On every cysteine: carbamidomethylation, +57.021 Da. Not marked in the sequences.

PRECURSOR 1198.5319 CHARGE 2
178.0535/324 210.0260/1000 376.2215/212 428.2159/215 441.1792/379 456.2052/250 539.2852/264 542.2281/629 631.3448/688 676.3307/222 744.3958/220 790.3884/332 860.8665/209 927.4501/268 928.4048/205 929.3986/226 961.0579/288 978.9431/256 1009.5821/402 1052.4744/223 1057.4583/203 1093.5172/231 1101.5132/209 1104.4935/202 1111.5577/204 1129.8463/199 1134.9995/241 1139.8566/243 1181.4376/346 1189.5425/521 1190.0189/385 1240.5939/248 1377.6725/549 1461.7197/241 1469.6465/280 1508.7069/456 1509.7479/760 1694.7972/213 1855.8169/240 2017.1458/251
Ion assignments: y3 (376.2215), y4 (539.2852), y5 (676.3307), y6 (790.3884), y7 (927.4501), y9 (1111.5577), y10 (1240.5939), y11 (1377.6725), y12 (1508.7069), y14 (1694.7972), y18(2+) (1101.5132), b4 (441.1792), b5 (542.2281), b15(2+) (860.8665), b16(2+) (929.3986), prec-18(2+) (1189.5425), prec-17(2+) (1190.0189)
Possible sequences: {"GDVFTCSVMHEALHNHYTQK and a sodium ion in place of a proton (+21.982 Da), position not fixed by the fragments": "90%"}

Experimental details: Taxonomy: Mus musculus. Recorded for this sample: material: embryonic stem cells; genotype: Usp7 knockout; treatment: anti-USP7 immunoprecipitation; extract: USP7 immunoprecipitate. Protein cleavage by trypsin. Analysis was carried out on Q Exactive Plus.